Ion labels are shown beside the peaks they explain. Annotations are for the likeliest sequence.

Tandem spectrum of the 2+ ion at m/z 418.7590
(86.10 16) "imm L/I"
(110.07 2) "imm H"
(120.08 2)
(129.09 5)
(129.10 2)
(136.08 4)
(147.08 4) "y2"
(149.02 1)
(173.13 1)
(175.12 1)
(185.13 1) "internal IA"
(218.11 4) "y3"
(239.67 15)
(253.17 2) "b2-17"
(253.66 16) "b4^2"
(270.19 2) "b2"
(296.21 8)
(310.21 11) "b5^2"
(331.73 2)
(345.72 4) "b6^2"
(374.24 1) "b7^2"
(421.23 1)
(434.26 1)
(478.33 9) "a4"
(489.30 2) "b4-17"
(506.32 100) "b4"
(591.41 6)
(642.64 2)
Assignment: LRVHIAGA
Estimated confidence: 0.98
Mods: none
Formula: C37H65N13O9
Monoisotopic mass: 835.5028 Da
Precursor mass error: +0.7 ppm
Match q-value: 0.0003
Precursor neutral mass: 835.503 Da
Stretches of unproven order: L1-R2, V3-H4

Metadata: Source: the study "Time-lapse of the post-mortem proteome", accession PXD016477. Derived from Mus musculus. The sample: strain: CBB6F1; material: mandible (dentary); genotype: wild type; treatment: post-mortem at 21 °C; time: 24 h post-mortem. The proteins were cleaved with trypsin. Instrument = Q Exactive.